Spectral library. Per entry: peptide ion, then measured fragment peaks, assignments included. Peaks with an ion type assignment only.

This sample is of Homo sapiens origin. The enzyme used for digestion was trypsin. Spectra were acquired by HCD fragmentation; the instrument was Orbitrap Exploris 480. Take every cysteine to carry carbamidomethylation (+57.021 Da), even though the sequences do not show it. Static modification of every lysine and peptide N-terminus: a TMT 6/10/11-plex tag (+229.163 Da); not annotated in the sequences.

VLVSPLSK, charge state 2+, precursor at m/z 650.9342
185.092 : 19 [int SP]
185.165 : 17 [int LV-CO]
211.145 : 18 [int PL]
213.159 : 19 [int LV]
230.170 : 999 [tag ion]
280.165 : 15 [int SPL-H2O]
298.176 : 36 [int SPL]
301.243 : 421 [a1+]
329.238 : 690 [b1+]
337.224 : 13 [y4++]
376.276 : 264 [y1+]
385.207 : 13 [int SPLS]
414.330 : 64 [a2+]
442.322 : 798 [b2+]
445.301 : 13 [y2-H2O+]
463.307 : 282 [y2+]
513.397 : 98 [a3+]
541.391 : 557 [b3+]
576.390 : 87 [y3+]
600.432 : 48 [a4+]
610.409 : 68 [b4-H2O+]
628.422 : 467 [b4+]
655.429 : 24 [y4-H2O+]
673.444 : 912 [y4+]
760.475 : 838 [y5+]
810.569 : 28 [a6+]
838.561 : 81 [b6+]
841.531 : 17 [y6-H2O+]
859.543 : 351 [y6+]
954.623 : 14 [y7-H2O+]
972.629 : 470 [y7+]
Confidence in the match: 99%

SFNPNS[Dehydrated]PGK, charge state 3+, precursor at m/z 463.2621
120.081 : 180 [imm F]
230.170 : 999 [tag ion]
265.678 : 243 [y3++]
281.123 : 55 [int PNS[Dehydrated]]
289.207 : 71 [a1+]
300.191 : 67 [y4++]
317.202 : 278 [b1+]
376.276 : 776 [y1+]
433.297 : 899 [y2+]
436.274 : 187 [a2+]
513.322 : 53 [y3-NH3+]
530.350 : 453 [y3+]
550.318 : 263 [a3+]
578.313 : 905 [b3+]
599.374 : 61 [y4+]
675.364 : 56 [b4+]
713.412 : 46 [y5+]
789.404 : 92 [b5+]
Confidence in the match: 90%

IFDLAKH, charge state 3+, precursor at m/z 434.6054
110.071 : 645 [imm H]
120.081 : 264 [imm F]
156.077 : 779 [y1+]
230.170 : 969 [tag ion]
257.170 : 105 [y2++]
292.691 : 115 [y3++]
315.260 : 113 [a1+]
343.253 : 204 [b1+]
349.234 : 68 [y4++]
429.304 : 90 [int AK]
490.321 : 165 [b2+]
513.336 : 233 [y2+]
573.867 : 121 [b6++]
584.372 : 107 [y3+]
605.349 : 999 [b3+]
718.436 : 167 [b4+]
789.470 : 68 [b5+]
Confidence in the match: 99%

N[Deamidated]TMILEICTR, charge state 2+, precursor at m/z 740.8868
112.087 : 62 [imm R-NH3]
133.043 : 211 [imm C(cam)]
158.093 : 72 [y1-NH3+]
175.118 : 319 [y1+]
230.170 : 999 [tag ion]
345.196 : 651 [b1+]
419.170 : 92 [y3-NH3+]
549.281 : 195 [y4+]
577.286 : 180 [b3+]
678.327 : 76 [y5+]
690.369 : 202 [b4+]
731.886 : 62 [parent-H2O++]
791.411 : 103 [y6+]
803.448 : 69 [b5+]
904.504 : 84 [y7+]
932.494 : 223 [b6+]
1045.570 : 90 [b7+]
1136.585 : 554 [y9+]
Confidence in the match: 99%